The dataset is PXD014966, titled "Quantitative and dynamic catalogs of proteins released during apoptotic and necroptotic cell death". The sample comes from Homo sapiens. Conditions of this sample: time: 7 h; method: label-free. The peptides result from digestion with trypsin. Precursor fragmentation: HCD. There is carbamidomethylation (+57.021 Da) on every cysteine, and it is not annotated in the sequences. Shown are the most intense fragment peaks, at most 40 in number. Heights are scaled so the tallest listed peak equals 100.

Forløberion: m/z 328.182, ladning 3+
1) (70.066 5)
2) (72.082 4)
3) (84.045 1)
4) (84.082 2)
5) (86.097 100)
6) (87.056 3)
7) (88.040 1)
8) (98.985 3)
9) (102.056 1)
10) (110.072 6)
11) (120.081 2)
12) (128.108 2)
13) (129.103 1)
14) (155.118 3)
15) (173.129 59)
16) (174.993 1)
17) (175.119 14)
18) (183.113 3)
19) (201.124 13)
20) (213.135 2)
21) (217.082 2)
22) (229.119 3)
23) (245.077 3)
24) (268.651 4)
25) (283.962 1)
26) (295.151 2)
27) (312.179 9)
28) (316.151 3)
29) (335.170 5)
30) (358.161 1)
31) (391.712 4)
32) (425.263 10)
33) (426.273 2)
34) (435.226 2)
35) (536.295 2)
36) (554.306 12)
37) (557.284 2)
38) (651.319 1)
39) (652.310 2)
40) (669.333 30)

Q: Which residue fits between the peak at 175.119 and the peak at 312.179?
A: Observed 137.060, residue mass 137.059, matched to histidine (H).

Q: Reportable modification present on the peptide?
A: No, none to report.

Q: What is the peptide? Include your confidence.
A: LSLDELHR 99%

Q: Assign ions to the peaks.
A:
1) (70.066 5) none
2) (72.082 4) none
3) (84.045 1) imm. E-H2O
4) (84.082 2) none
5) (86.097 100) imm. L/I
6) (87.056 3) none
7) (88.040 1) imm. D
8) (98.985 3) none
9) (102.056 1) imm. E
10) (110.072 6) imm. H
11) (120.081 2) none
12) (128.108 2) none
13) (129.103 1) none
14) (155.118 3) none
15) (173.129 59) a2
16) (174.993 1) none
17) (175.119 14) y1
18) (183.113 3) b2-H2O
19) (201.124 13) b2
20) (213.135 2) y3 2+
21) (217.082 2) int(DE-CO)
22) (229.119 3) int(LD)
23) (245.077 3) int(DE)
24) (268.651 4) y4-H2O 2+
25) (283.962 1) none
26) (295.151 2) y2-NH3
27) (312.179 9) y2
28) (316.151 3) int(SLD)
29) (335.170 5) y5 2+
30) (358.161 1) int(LDE)
31) (391.712 4) y6 2+
32) (425.263 10) y3
33) (426.273 2) none
34) (435.226 2) y7 2+
35) (536.295 2) y4-H2O
36) (554.306 12) y4
37) (557.284 2) none
38) (651.319 1) y5-H2O
39) (652.310 2) y5-NH3
40) (669.333 30) y5

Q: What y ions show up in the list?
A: y1, y2, y3, y4, y5, y6 and y7.

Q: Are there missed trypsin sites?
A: There are none.

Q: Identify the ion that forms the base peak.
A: The ion imm. L/I accounts for m/z 86.097: the immonium ion of leucine or isoleucine.

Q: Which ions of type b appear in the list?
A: b2.